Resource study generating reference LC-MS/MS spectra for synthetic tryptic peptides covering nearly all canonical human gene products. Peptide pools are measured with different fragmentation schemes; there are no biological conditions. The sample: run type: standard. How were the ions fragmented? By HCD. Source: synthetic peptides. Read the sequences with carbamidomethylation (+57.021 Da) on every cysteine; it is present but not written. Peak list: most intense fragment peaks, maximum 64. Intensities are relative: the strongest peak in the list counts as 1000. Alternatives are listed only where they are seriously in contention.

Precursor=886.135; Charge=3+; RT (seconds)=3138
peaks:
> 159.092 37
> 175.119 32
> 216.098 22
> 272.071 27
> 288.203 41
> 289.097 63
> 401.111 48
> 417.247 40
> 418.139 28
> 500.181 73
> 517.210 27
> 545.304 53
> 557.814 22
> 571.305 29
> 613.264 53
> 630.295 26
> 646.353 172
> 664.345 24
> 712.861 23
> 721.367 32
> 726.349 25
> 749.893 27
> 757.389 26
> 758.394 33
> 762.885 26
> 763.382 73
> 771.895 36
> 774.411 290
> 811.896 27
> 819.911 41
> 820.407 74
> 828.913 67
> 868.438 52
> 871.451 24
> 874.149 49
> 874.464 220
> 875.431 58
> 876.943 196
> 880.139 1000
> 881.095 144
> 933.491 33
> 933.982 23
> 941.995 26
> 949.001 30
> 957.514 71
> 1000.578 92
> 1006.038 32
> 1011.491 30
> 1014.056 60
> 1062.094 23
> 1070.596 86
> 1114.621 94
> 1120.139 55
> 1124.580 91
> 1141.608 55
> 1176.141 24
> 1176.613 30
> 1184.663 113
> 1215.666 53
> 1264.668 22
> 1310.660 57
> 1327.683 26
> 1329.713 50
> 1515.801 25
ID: QCEVLIRELWNTNLLQTQELR
Est. probability: 99%
Calculated monoisotopic mass: 2655.3803 Da
Ion assignments:
precursor-H2O+++	880.139
y6	774.411
b14-NH3++	876.943
y5	646.353
y19++	1184.663
y9	1114.621
y8	1000.578
b9-NH3	1124.580
y17++	1070.596
b13-NH3++	820.407
b12-NH3++	763.382
b4-NH3	500.181
y15++	957.514
b13++	828.913
b2	289.097
y16++	1014.056
b10-NH3	1310.660
y18++	1120.139
b9	1141.608
y10	1215.666
y4	545.304
b5-NH3	613.264
y11	1329.713
b3-NH3	401.111
y2	288.203
b13-H2O++	819.911
y3	417.247
imm(W)	159.092
b12++	771.895
y12++	758.394
b15-NH3++	933.491
y1	175.119
b11++	721.367
y15-NH3++	949.001
b8-NH3	1011.491
b9++	571.305
b3	418.139
b4	517.210
b2-NH3	272.071
y12-NH3++	749.893
y6-NH3	757.389
b5	630.295
b10	1327.683
b12-H2O++	762.885
b15++	941.995
b6-NH3	726.349
y12	1515.801
b10++	664.345
y19-NH3++	1176.141
b11-NH3++	712.861
y17-NH3++	1062.094
y9++	557.814
y20++	1264.668
internal NT	216.098